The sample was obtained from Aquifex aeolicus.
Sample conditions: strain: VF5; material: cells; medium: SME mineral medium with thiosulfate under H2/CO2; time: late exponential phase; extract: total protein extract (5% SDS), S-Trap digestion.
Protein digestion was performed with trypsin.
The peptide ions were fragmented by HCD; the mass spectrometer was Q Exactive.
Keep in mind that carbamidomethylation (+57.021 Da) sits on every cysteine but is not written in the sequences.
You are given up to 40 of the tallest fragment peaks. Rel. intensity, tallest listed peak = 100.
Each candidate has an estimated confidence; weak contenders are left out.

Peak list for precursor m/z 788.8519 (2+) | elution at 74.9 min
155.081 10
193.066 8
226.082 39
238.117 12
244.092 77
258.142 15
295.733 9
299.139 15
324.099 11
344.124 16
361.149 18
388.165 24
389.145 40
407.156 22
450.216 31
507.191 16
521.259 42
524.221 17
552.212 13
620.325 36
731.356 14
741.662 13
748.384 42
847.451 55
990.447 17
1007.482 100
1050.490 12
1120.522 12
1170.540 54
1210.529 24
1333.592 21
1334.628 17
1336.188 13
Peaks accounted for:
ion	m/z
b2-H2O	226.082
b2	244.092
y2-H2O	258.142
YC internal	324.099
CVQ internal	388.165
b3-H2O	389.145
b3	407.156
y4	450.216
y5	521.259
b4-H2O	552.212
y6	620.325
y7-NH3	731.356
y7	748.384
y8	847.451
y9-NH3	990.447
y9	1007.482
y10	1170.540
Putative peptide: ENYYCVQVASSEK
Match confidence: 0.99
Modified residues: only the fixed ones
Chemical formula: C67H101N17O25S
Bonds covered: 8 of 12
Protein: SPOR domain-containing protein (aq_1689, O67596)
Residues the ladder does not order: E1-N2, S10-K13